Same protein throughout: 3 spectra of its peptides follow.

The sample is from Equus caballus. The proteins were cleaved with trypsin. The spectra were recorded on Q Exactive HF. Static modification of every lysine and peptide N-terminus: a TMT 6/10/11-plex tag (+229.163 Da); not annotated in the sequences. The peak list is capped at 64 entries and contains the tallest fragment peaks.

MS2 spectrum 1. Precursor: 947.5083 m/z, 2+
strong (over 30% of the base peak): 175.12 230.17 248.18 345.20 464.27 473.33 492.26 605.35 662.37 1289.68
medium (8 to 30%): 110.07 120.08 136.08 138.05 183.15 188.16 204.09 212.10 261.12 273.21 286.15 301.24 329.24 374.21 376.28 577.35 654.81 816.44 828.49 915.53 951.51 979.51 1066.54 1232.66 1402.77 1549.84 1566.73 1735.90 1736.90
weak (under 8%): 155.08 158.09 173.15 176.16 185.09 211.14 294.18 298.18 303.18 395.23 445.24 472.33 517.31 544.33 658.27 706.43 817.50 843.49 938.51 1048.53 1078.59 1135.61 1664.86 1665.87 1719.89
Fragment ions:
175.12	y1 +R
303.18	y2 +Q
517.31	y4 +TI
828.49	y7 +PLT
915.53	y8 +S
1078.59	y9 +Y
1135.61	y10 +G
1232.66	y11 +P
1289.68	y12 +G
1402.77	y13 +L
1549.84	y14 +F
345.20	b1 +D
492.26	b2 +F
605.35	b3 +L
662.37	b4 +G
816.44	b6 +PG
979.51	b7 +Y
1066.54	b8 +S
158.09	y1-17
286.15	y2-17
1048.53	b8-18
464.27	a2
577.35	a3
951.51	a7
938.51	prec-18^2
155.08	int(GP)
183.15	int(PL-28)
185.09	int(SP)
211.14	int(PL)
212.10	int(GPG)
298.18	int(SPL)
120.08	imm F
136.08	imm Y
230.17	intact tag
Potential peptides:
- DFLGPGYSPLTTIQR [confident]

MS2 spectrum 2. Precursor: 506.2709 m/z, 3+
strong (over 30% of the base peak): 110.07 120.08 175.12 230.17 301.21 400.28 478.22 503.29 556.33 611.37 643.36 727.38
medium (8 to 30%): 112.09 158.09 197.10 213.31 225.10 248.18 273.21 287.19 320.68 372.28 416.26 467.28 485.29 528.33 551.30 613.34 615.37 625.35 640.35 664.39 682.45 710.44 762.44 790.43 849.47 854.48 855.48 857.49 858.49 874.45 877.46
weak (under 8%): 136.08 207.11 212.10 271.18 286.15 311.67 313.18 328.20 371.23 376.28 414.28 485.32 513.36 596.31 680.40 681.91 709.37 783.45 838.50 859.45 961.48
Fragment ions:
175.12	y1 +R
416.26	y4 +AGL
503.29	y5 +S
640.35	y6 +H
320.68	y6^2
727.38	y7 +S
874.45	y8 +F
961.48	y9 +S
301.21	b1 +A
485.29	b3 +PS
556.33	b4 +A
643.36	b5 +S
790.43	b6 +F
877.46	b7 +S
158.09	y1-17
271.18	y2-17
328.20	y3-17
311.67	y6-18^2
709.37	y7-18
467.28	b3-18
625.35	b5-18
859.45	b7-18
273.21	a1
528.33	a4
615.37	a5
762.44	a6
849.47	a7
197.10	int(SH-28)
225.10	int(SH)
110.07	imm H
112.09	imm R-17
120.08	imm F
230.17	intact tag
Potential peptides:
- APSASFSHSAGLR [confident]

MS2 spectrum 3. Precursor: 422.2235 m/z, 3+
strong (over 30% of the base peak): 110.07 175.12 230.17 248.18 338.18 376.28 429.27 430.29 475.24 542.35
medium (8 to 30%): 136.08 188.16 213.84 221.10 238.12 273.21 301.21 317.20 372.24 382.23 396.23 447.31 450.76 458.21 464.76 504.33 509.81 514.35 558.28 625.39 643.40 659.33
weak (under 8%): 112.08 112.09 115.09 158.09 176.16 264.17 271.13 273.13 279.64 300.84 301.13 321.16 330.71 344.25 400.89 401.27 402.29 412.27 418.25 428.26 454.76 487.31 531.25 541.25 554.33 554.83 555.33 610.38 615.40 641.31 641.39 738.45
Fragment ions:
175.12	y1 +R
338.18	y2 +Y
475.24	y3 +H
238.12	y3^2
301.21	b1 +A
372.24	b2 +A
429.27	b3 +G
542.35	b4 +L
643.40	b5 +T
158.09	y1-17
321.16	y2-17
458.21	y3-17
558.28	y4-64
659.33	y5-64
625.39	b5-18
273.21	a1
344.25	a2
401.27	a3
514.35	a4
615.40	a5
400.89	prec-64^3
273.13	int(HY-28)
301.13	int(HY)
110.07	imm H
112.09	imm R-17
136.08	imm Y
230.17	intact tag
Potential peptides:
- AAGLTM[+15.9949]HYR [confident]

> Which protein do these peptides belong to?
Synemin (SYNM, A0A9L0S1K2).